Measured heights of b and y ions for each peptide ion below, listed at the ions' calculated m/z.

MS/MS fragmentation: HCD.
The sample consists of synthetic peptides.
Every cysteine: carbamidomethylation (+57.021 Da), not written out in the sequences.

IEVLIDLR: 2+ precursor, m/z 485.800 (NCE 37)
175.119: I = 147 = y1
243.134: I = 513 = b2
288.203: I = 1000 = y2
342.202: I = 126 = b3
403.230: I = 75 = y3
455.286: I = 6 = b4
516.314: I = 142 = y4
629.398: I = 272 = y5
728.466: I = 486 = y6
857.509: I = 235 = y7

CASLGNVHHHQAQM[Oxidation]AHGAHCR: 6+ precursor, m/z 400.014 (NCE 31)
175.119: I = 180 = y1
232.075: I = 223 = b2
236.608: I = 176 = y3++
246.447: I = 44 = y6+++
272.126: I = 55 = y4++
300.637: I = 191 = y5++
319.107: I = 274 = b3
335.150: I = 435 = y2
369.167: I = 573 = y6++
404.685: I = 112 = y7++
420.195: I = 43 = b8++
432.191: I = 48 = b4
438.204: I = 21 = b12+++
472.209: I = 295 = y3
473.875: I = 53 = y12+++
478.203: I = 77 = y8++
489.213: I = 23 = b5
519.562: I = 96 = y13+++
542.232: I = 46 = y9++
543.246: I = 234 = y4
565.248: I = 102 = y14+++
577.751: I = 112 = y10++
598.271: I = 17 = y15+++
600.267: I = 1000 = y5
641.780: I = 39 = y11++
655.292: I = 65 = y17+++
710.310: I = 103 = y12++
737.326: I = 261 = y6
808.363: I = 133 = y7
955.398: I = 17 = y8

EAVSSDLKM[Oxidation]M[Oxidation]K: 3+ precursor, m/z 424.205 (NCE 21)
147.113: I = 11 = y1
201.087: I = 15 = b2
341.685: I = 86 = y5++
399.198: I = 28 = y6++
415.716: I = 25 = b8++
442.714: I = 145 = y7++
486.230: I = 1000 = y8++
535.765: I = 255 = y9++
569.279: I = 14 = y4
571.283: I = 19 = y10++

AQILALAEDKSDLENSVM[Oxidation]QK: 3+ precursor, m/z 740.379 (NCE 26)
147.113: I = 32 = y1
200.103: I = 1000 = b2
275.171: I = 40 = y2
313.187: I = 544 = b3
422.207: I = 101 = y3
426.200: I = 10 = y7++
426.271: I = 129 = b4
482.742: I = 17 = y8++
497.308: I = 152 = b5
521.275: I = 51 = y4
608.307: I = 89 = y5
610.392: I = 76 = b6
628.330: I = 31 = b12++
647.819: I = 45 = y11++
681.429: I = 38 = b7
684.872: I = 9 = b13++
705.332: I = 92 = y12++
722.350: I = 175 = y6
749.393: I = 10 = b14++
769.854: I = 185 = y13++
805.372: I = 441 = y14++
851.393: I = 111 = y7
861.914: I = 591 = y15++
897.433: I = 818 = y16++
953.975: I = 839 = y17++
964.477: I = 61 = y8
1010.517: I = 803 = y18++
1079.504: I = 31 = y9
1166.536: I = 57 = y10
1255.653: I = 43 = b12
1294.631: I = 23 = y11

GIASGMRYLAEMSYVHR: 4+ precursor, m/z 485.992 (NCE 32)
171.113: I = 371 = b2
175.119: I = 239 = y1
206.127: I = 23 = y3++
242.150: I = 77 = b3
287.658: I = 67 = y4++
312.178: I = 268 = y2
331.174: I = 141 = y5++
396.695: I = 96 = y6++
411.246: I = 409 = y3
496.735: I = 29 = y8++
567.273: I = 30 = y14+++
574.310: I = 503 = y4
590.952: I = 83 = y15+++
661.342: I = 1000 = y5
792.382: I = 446 = y6
806.890: I = 346 = y13++
850.406: I = 442 = y14++
921.425: I = 203 = y7
992.462: I = 108 = y8

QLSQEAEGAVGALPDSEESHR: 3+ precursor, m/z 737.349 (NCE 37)
175.119: I = 168 = y1
242.150: I = 112 = b2
312.178: I = 45 = y2
329.182: I = 65 = b3
372.667: I = 9 = y6++
399.210: I = 120 = y3
430.181: I = 21 = y7++
457.241: I = 18 = b4
478.707: I = 242 = y8++
528.253: I = 105 = y4
535.249: I = 29 = y9++
657.295: I = 56 = y5
684.331: I = 22 = y13++
744.327: I = 395 = y6
786.363: I = 28 = b7
843.384: I = 28 = b8
859.354: I = 187 = y7
914.421: I = 56 = b9
956.407: I = 1000 = y8
1069.491: I = 111 = y9
1070.511: I = 56 = b11
1140.528: I = 58 = y10
1197.549: I = 240 = y11
1296.618: I = 76 = y12
1367.655: I = 19 = y13
1424.676: I = 38 = y14
1553.719: I = 16 = y15
1553.744: I = 16 = b16
1624.756: I = 10 = y16

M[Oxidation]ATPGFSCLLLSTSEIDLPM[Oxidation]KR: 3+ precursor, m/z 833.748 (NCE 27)
175.119: I = 37 = y1
219.080: I = 851 = b2
274.155: I = 12 = y4++
320.127: I = 387 = b3
330.697: I = 24 = y5++
388.210: I = 10 = y6++
444.752: I = 10 = y7++
547.302: I = 121 = y4
552.790: I = 15 = y9++
646.829: I = 31 = y11++
660.386: I = 99 = y5
703.371: I = 33 = y12++
759.913: I = 34 = y13++
896.471: I = 24 = y15++
939.987: I = 77 = y16++
1013.521: I = 28 = y17++
1017.540: I = 36 = y8
1042.032: I = 52 = y18++
1090.558: I = 1000 = y19++
1094.501: I = 25 = b10
1104.572: I = 45 = y9
1141.082: I = 108 = y20++
1176.601: I = 16 = y21++
1205.620: I = 43 = y10
1207.585: I = 11 = b11
1292.651: I = 79 = y11
1405.736: I = 45 = y12
1518.820: I = 16 = y13

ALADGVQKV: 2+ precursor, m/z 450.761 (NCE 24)
118.086: I = 57 = y1
185.128: I = 422 = b2
246.181: I = 58 = y2
256.166: I = 83 = b3
323.182: I = 9 = y6++
358.701: I = 91 = y7++
374.240: I = 31 = y3
415.243: I = 62 = y8++
473.308: I = 9 = y4
527.282: I = 9 = b6
530.330: I = 42 = y5
645.357: I = 294 = y6
655.341: I = 28 = b7
716.394: I = 1000 = y7
829.478: I = 22 = y8

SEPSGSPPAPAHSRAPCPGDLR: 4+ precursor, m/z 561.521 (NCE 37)
175.119: I = 87 = y1
217.082: I = 163 = b2
279.156: I = 19 = y5++
288.203: I = 1000 = y2
407.697: I = 8 = y7++
422.544: I = 74 = y11+++
446.223: I = 16 = y12+++
460.251: I = 10 = y4
478.574: I = 167 = y13+++
521.267: I = 21 = y9++
534.604: I = 67 = y15+++
557.304: I = 78 = y5
564.783: I = 104 = y10++
566.955: I = 448 = y16+++
595.278: I = 27 = b18+++
633.312: I = 143 = y11++
643.983: I = 14 = y19+++
668.831: I = 136 = y12++
717.357: I = 524 = y13++
752.875: I = 122 = y14++
801.402: I = 525 = y15++
814.388: I = 32 = y7
849.928: I = 240 = y16++
885.425: I = 24 = y8
893.444: I = 19 = y17++
921.955: I = 65 = y18++
965.471: I = 72 = y19++
978.437: I = 23 = b20++

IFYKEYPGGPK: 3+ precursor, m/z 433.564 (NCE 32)
147.113: I = 525 = y1
228.134: I = 152 = y5++
244.166: I = 163 = y2
301.187: I = 136 = y3
358.208: I = 228 = y4
438.235: I = 683 = y8++
455.261: I = 1000 = y5
519.766: I = 271 = y9++
593.301: I = 310 = y10++
618.325: I = 317 = y6
747.367: I = 917 = y7
875.462: I = 469 = y8

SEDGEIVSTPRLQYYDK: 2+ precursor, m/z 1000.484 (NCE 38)
147.113: I = 357 = y1
217.082: I = 599 = b2
262.140: I = 566 = y2
332.109: I = 400 = b3
389.130: I = 214 = b4
425.203: I = 252 = y3
518.173: I = 497 = b5
588.266: I = 108 = y4
631.257: I = 93 = b6
1082.563: I = 528 = y8
1183.611: I = 202 = y9
1270.643: I = 1000 = y10
1369.711: I = 832 = y11
1482.795: I = 288 = y12

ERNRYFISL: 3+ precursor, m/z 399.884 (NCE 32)
132.102: I = 724 = y1
219.134: I = 307 = y2
278.651: I = 425 = b4++
286.151: I = 47 = b2
360.183: I = 364 = b5++
433.717: I = 1000 = b6++
490.259: I = 251 = b7++
533.775: I = 171 = b8++
866.427: I = 120 = b6

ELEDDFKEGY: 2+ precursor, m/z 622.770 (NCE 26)
182.081: I = 417 = y1
239.103: I = 359 = y2
243.134: I = 425 = b2
368.145: I = 75 = y3
372.177: I = 73 = b3
379.671: I = 22 = y6++
487.203: I = 12 = b4
496.240: I = 597 = y4
501.706: I = 91 = y8++
558.248: I = 70 = y9++
602.230: I = 36 = b5
643.309: I = 522 = y5
749.299: I = 15 = b6
758.336: I = 448 = y6
873.362: I = 983 = y7
1002.405: I = 1000 = y8
1006.436: I = 68 = b8
1063.458: I = 60 = b9
1115.489: I = 22 = y9

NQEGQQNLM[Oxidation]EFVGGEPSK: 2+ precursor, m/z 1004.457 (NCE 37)
147.113: I = 134 = y1
234.145: I = 214 = y2
243.109: I = 430 = b2
331.198: I = 1000 = y3
372.151: I = 185 = b3
429.173: I = 58 = b4
460.240: I = 48 = y4
517.262: I = 94 = y5
557.231: I = 51 = b5
574.283: I = 558 = y6
673.352: I = 199 = y7
799.333: I = 19 = b7
820.420: I = 173 = y8
912.417: I = 19 = b8
949.463: I = 110 = y9
1096.498: I = 66 = y10
1209.582: I = 17 = y11
1323.625: I = 19 = y12